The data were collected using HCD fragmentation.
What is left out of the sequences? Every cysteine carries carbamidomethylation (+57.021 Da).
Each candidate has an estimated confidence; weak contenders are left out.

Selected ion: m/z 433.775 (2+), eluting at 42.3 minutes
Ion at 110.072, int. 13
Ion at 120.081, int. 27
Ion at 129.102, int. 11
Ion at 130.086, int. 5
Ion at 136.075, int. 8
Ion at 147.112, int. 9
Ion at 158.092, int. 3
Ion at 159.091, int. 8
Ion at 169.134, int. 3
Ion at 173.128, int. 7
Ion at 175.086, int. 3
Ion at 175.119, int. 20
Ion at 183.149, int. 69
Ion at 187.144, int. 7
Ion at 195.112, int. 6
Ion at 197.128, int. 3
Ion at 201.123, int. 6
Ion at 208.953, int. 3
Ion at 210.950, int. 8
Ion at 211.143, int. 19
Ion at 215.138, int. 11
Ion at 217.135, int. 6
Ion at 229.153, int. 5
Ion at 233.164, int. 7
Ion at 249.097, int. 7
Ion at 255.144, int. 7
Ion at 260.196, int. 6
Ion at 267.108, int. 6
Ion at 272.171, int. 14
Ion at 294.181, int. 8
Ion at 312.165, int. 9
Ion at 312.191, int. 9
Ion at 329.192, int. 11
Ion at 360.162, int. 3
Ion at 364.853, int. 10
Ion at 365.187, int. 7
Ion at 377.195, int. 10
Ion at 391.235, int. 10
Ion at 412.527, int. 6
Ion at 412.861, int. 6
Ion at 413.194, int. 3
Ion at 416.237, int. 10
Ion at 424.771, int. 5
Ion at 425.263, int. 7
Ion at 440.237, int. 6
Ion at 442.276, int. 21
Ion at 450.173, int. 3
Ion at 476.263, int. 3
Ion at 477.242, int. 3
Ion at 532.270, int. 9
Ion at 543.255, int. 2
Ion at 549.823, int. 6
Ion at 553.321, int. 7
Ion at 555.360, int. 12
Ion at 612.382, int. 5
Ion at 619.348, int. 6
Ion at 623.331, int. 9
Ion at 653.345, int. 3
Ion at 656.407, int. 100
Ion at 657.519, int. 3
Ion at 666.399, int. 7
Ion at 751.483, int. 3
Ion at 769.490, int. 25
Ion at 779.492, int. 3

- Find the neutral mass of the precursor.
  Neutral mass: 865.535 Da; formula: (m/z − 1.00728) × 2.

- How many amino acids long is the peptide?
  Residue count: 8.

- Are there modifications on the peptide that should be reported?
  None.

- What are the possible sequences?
  PITLLGPR
Certainty: 0.99

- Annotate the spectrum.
  y6: 656.407
a2: 183.149
y7: 769.490
y4: 442.276
y1: 175.119
b2: 211.143
y2: 272.171
y5: 555.360
internal-IT: 215.138
y3: 329.192
y3-NH3: 312.165
b3: 312.191
b3-H2O: 294.181
y2-NH3: 255.144
precursor-NH3++: 425.263
internal-IT-CO: 187.144
precursor-H2O++: 424.771
y7-H2O: 751.483
y1-NH3: 158.092
internal-IT-H2O: 197.128

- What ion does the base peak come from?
  Assignment for m/z 656.407: y6, i.e. the last 6 residues (TLLGPR), charge 1+.

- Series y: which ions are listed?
  y1, y2, y3, y4, y5, y6 and y7.

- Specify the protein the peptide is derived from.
  von Willebrand factor C and EGF domain-containing protein (VWCE, Q96DN2), residues 912 to 919.

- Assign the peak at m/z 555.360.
  m/z 555.360 is due to y5, that is, the last 5 residues (LLGPR), charge 1+.